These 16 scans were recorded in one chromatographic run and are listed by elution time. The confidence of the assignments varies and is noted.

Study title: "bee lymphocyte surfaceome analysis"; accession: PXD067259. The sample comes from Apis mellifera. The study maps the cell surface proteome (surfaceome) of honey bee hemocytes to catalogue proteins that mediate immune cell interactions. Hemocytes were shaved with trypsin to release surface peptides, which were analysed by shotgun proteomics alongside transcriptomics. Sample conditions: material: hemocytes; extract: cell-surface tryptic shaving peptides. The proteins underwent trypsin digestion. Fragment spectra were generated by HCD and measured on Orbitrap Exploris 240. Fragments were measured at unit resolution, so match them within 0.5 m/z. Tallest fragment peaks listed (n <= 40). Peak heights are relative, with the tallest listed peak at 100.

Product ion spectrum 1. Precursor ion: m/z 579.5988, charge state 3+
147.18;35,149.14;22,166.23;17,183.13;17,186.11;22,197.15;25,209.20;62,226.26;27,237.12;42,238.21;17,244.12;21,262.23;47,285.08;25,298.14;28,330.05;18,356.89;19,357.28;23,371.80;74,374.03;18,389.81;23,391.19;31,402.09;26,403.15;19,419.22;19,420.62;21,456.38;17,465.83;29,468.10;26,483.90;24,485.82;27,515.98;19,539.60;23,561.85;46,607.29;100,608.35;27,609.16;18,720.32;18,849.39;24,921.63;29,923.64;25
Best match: SGKEEDKNELSEEDK
Assignment confidence: very high
Not ruled out: none close
Matched intensity: 29%
Backbone bonds with an ion: 7 of 14
Protein: 26S proteasome non-ATPase regulatory subunit 2 (409475, A0A7M7RCJ6)
Observed mass: 1735.775 Da
Ion assignments: 607.29 is y5 | 262.23 is y2 | 147.18 is y1 | 391.19 is y3 | 608.35 is y5 isotope | 402.09 is b4 | 849.39 is y7 | 244.12 is y2-H2O | 720.32 is y6

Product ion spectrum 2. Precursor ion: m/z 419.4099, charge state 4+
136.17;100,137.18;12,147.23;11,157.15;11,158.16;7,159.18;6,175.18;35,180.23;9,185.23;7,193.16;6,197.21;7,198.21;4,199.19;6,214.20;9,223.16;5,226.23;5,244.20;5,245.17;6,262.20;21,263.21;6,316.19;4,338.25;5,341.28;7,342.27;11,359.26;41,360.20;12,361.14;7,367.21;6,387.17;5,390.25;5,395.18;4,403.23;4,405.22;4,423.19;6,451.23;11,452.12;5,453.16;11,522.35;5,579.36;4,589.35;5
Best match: unassigned
Observed mass: 1673.610 Da

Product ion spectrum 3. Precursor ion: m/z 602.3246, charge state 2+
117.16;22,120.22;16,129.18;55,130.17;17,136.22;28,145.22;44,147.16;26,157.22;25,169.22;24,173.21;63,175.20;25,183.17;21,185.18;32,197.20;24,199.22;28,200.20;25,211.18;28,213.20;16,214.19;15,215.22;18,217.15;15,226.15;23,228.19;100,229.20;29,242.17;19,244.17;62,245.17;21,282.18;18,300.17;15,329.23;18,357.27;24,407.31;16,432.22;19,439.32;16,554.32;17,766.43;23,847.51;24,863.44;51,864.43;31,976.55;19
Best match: TAAILQAQMEK
Assignment confidence: moderate
Not ruled out: none close
Observed mass: 1202.635 Da
Ion assignments: 173.21 is b2 | 244.17 is b3 | 129.18 is y1-H2O | 145.22 is a2 | 147.16 is y1 | 847.51 is y7 | 357.27 is b4 | 226.15 is b3-H2O | 329.23 is a4 | 407.31 is y3

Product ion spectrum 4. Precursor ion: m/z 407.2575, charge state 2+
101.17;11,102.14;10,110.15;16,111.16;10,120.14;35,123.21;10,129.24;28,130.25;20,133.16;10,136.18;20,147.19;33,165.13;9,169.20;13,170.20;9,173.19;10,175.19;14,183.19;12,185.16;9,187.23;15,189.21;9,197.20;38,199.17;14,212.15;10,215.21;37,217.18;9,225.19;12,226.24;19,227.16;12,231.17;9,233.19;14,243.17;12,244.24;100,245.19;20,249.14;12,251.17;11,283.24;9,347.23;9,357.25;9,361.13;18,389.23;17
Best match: ELLTIPK
Assignment confidence: low
Not ruled out: none close
Observed mass: 812.500 Da
Ion assignments: 244.24 is y2 | 215.21 is a2 | 147.19 is y1 | 225.19 is b2-H2O | 243.17 is b2 | 357.25 is y3

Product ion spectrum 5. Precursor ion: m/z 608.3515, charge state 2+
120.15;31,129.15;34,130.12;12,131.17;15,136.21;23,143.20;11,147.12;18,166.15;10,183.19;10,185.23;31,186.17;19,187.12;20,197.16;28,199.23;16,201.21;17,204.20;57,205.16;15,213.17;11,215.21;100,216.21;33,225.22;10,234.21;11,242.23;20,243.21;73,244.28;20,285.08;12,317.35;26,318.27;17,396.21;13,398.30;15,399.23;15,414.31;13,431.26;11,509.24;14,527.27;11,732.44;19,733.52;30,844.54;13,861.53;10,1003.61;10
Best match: ELLQNSTLIGK
Assignment confidence: high
Not ruled out: none close
Matched intensity: 41%
Backbone bonds with an ion: 5 of 10
Protein: Heat shock protein 75 kDa, mitochondrial (LOC550968, A0A7M7RA97)
Observed mass: 1214.688 Da
Ion assignments: 215.21 is a2 | 243.21 is b2 | 204.20 is y2 | 129.15 is y1-H2O | 317.35 is y3 | 187.12 is y2-NH3 | 732.44 is y7 | 147.12 is y1 | 225.22 is b2-H2O

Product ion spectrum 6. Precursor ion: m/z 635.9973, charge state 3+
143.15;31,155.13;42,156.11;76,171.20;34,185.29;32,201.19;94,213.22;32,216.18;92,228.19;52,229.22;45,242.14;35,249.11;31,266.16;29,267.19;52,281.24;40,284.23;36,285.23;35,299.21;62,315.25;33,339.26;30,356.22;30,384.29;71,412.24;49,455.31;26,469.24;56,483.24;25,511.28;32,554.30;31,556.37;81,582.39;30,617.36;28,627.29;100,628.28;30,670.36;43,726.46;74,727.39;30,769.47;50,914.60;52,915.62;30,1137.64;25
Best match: none found
Observed mass: 1904.970 Da

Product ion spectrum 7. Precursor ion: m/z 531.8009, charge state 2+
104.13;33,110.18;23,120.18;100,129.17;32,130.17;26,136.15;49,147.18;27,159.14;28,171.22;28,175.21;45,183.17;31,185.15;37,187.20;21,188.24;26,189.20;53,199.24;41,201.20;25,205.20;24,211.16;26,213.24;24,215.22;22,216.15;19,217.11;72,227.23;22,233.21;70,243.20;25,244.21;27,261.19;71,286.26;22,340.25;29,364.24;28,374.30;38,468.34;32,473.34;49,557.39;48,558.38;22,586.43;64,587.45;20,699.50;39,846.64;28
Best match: SEFLLVAQR
Assignment confidence: very high
Not ruled out: none close
Matched intensity: 39%
Backbone bonds with an ion: 6 of 8
Protein: Sortilin-related receptor (408987, A0A7M7H280)
Observed mass: 1061.587 Da
Ion assignments: 120.18 is imm. F | 217.11 is b2 | 586.43 is y5 | 189.20 is a2 | 473.34 is y4 | 175.21 is y1 | 699.50 is y6 | 374.30 is y3 | 846.64 is y7 | 364.24 is b3 | 286.26 is y2-NH3 | 587.45 is y5 isotope

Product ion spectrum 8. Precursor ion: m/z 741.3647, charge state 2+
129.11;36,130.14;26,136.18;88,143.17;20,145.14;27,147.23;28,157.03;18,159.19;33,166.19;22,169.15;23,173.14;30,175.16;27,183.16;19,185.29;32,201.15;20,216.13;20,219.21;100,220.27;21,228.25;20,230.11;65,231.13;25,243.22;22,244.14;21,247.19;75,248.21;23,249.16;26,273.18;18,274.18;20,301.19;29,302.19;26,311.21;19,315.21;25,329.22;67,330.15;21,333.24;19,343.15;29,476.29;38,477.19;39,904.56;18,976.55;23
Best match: DGGLYITDVTNASR
Assignment confidence: low
Not ruled out: none close
Observed mass: 1480.715 Da
Ion assignments: 136.18 is imm. Y | 230.11 is b3 | 173.14 is b2 | 343.15 is b4 | 145.14 is a2 | 175.16 is y1 | 315.21 is a4 or y3-H2O | 976.55 is y9 | 333.24 is y3

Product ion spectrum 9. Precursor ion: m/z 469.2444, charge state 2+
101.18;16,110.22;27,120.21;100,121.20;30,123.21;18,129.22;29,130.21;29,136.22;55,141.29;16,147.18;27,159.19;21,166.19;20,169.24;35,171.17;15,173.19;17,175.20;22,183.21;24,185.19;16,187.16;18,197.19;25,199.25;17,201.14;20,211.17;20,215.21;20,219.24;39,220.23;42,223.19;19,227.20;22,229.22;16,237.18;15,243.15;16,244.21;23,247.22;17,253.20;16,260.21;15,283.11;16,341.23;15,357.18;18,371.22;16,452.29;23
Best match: unidentified
Observed mass: 936.474 Da

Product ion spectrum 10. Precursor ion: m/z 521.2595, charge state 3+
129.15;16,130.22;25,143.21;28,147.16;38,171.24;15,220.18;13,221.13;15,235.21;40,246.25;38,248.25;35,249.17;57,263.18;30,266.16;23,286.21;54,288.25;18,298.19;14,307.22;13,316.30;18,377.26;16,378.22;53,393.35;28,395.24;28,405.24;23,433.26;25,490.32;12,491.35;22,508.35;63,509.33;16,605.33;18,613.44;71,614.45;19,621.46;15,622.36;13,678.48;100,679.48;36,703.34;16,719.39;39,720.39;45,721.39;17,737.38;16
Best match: not identified
Observed mass: 1560.757 Da

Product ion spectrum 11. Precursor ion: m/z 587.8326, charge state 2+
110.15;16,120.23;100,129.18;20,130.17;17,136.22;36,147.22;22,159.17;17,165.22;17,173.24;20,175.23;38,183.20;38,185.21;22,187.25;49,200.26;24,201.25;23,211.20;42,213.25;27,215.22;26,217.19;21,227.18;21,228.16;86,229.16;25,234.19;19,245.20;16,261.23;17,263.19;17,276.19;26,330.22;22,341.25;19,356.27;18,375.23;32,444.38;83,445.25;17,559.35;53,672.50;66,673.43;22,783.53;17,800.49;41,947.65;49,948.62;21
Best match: LNFQIDGIVR
Assignment confidence: very high
Not ruled out: none close
Matched intensity: 55%
Backbone bonds with an ion: 6 of 9
Protein: Uncharacterized protein LOC552728 (LOC552728, A0A7M7MPW4)
Observed mass: 1173.651 Da
Ion assignments: 120.23 is imm. F | 228.16 is b2 | 444.38 is y4 | 672.50 is y6 | 559.35 is y5 | 947.65 is y8 | 211.20 is b2-NH3 | 800.49 is y7 | 175.23 is y1 | 375.23 is b3 | 200.26 is a2 | 673.43 is y6 isotope | 948.62 is y8 isotope | 445.25 is y4 isotope | 783.53 is y7-NH3

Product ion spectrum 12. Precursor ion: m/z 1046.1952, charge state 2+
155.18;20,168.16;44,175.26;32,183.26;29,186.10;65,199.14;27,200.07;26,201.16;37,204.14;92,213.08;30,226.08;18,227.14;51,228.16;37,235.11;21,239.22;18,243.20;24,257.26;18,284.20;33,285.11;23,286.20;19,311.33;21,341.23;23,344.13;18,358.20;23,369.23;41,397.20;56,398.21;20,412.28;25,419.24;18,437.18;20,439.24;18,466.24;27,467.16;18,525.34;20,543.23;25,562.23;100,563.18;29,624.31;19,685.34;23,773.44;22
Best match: unidentified
Observed mass: 2090.376 Da

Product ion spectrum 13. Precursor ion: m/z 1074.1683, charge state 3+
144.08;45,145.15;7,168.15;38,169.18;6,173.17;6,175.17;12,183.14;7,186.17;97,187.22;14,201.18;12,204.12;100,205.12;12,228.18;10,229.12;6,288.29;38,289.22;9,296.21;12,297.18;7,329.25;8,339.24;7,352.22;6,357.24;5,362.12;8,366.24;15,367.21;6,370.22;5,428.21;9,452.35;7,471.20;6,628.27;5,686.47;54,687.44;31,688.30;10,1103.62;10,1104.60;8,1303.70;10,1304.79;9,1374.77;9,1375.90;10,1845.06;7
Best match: none found
Observed mass: 3219.483 Da

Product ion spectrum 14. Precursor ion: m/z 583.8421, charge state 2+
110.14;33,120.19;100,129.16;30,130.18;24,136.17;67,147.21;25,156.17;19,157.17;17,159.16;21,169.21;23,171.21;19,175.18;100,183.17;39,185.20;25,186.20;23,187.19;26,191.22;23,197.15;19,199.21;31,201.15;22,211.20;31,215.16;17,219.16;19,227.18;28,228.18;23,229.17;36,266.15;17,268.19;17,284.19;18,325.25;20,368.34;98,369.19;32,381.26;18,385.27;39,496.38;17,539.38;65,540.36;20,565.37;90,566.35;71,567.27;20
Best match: no peptide assigned
Observed mass: 1165.670 Da

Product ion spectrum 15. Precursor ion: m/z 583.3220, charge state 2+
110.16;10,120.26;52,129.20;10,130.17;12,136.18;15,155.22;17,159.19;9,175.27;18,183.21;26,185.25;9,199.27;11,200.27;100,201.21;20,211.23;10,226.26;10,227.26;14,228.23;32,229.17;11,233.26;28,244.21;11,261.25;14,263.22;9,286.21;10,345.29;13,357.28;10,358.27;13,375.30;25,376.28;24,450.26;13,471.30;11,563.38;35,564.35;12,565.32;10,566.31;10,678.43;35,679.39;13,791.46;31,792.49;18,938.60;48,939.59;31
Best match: NLFIDIFQR
Assignment confidence: high
Not ruled out: none close
Matched intensity: 64%
Backbone bonds with an ion: 6 of 8
Protein: Ribosome production factor 2 homolog (LOC551311, A0A7M7L252)
Observed mass: 1164.629 Da
Ion assignments: 200.27 is a2 | 120.26 is imm. F | 938.60 is y7 | 563.38 is y4 | 678.43 is y5 | 228.23 is b2 | 791.46 is y6 | 939.59 is y7 isotope | 375.30 is b3 | 175.27 is y1 | 792.49 is y6 isotope | 679.39 is y5 isotope | 358.27 is b3-NH3 | 450.26 is y3 | 564.35 is y4 isotope | 471.30 is b4-NH3 | 357.28 is b3-H2O | 286.21 is y2-NH3 | 211.23 is b2-NH3

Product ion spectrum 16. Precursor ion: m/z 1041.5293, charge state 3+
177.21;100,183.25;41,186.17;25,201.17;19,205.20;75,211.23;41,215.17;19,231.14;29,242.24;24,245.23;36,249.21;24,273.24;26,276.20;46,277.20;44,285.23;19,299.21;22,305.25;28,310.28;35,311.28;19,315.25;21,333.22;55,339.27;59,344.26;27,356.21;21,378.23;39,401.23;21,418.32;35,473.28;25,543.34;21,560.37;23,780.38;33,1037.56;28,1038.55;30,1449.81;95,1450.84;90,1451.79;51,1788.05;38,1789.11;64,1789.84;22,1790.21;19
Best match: no reliable match
Observed mass: 3121.566 Da